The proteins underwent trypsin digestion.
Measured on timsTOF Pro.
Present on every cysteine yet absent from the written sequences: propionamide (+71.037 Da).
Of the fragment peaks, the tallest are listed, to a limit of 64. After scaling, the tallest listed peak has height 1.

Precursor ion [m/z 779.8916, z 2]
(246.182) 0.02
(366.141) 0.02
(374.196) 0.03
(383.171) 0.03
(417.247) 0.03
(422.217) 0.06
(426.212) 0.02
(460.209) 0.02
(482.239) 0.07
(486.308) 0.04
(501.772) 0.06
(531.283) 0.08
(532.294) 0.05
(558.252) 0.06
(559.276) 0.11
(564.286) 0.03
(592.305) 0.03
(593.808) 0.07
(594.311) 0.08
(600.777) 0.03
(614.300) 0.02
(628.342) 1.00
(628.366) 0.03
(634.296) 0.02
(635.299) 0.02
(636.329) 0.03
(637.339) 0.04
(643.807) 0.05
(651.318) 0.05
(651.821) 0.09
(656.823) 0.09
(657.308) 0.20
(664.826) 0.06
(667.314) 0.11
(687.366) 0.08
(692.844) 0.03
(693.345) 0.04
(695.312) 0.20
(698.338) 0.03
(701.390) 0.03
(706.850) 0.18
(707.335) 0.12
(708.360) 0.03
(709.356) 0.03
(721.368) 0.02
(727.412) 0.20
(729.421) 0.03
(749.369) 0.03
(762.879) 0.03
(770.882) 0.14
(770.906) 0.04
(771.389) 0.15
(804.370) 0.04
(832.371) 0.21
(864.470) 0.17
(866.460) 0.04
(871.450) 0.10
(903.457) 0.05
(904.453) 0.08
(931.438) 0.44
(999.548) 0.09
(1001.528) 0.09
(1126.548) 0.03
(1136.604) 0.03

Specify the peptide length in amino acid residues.
Its length is 16 residues.

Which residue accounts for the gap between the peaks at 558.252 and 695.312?
The difference is 137.060, which corresponds to histidine (H), residue mass 137.059.

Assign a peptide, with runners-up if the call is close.
GSLDNAHHVPGGGNVK
Confidence: confident, 99%

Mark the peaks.
mz,ion
246.18,y2
417.25,y4
628.34,y7
727.41,y8
864.47,y9
1001.53,y10
593.81,y12++
651.32,y13++
558.25,b6
695.31,b7
832.37,b8
931.44,b9
657.31,b14++
667.31,a7
804.37,a8
770.88,precursor-H2O++
374.20,int(HHV)
383.17,int(PGGGN)
460.21,int(NAHH)
482.24,int(PGGGNV)
594.31,y12++ M+1
771.39,precursor-H2O++ M+1

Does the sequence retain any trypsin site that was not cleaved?
Count: 0.

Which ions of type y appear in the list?
y2, y4, y7, y8, y9, y10, y12 and y13.